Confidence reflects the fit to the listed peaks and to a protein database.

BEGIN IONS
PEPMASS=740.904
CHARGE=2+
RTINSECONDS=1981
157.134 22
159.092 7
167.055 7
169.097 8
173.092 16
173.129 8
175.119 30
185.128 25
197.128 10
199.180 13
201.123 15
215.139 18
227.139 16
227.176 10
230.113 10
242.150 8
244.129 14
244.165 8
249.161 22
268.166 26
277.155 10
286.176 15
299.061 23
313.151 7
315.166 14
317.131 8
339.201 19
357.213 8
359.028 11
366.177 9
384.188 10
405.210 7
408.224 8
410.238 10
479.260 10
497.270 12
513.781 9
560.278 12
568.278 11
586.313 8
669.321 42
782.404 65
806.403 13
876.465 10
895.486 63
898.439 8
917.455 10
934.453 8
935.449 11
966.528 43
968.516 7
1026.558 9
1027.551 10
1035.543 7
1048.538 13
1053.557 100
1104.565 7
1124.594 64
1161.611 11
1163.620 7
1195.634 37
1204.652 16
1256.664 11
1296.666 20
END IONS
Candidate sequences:
- ALTAASAIITYTER	confident
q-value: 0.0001
Order taken from the database: A1-L2, T12-E13
Ion assignments:
  175.12 y1
  405.21 y3
  568.28 y4
  669.32 y5
  782.40 y6
  895.49 y7
  966.53 y8
  1053.56 y9
  1124.59 y10
  1195.63 y11
  185.13 b2
  286.18 b3
  357.21 b4
  1035.54 y9-18
  268.17 b3-18
  339.20 b4-18
  410.24 b5-18
  497.27 b6-18
  157.13 a2
  173.09 internal TA
  197.13 internal LT-18
  199.18 internal II-28
  215.14 internal LT
  227.18 internal II
  230.11 internal AAS
  244.13 internal TAA

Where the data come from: Species: Nicotiana benthamiana. Enzyme: trypsin. Setup: Q Exactive, HCD.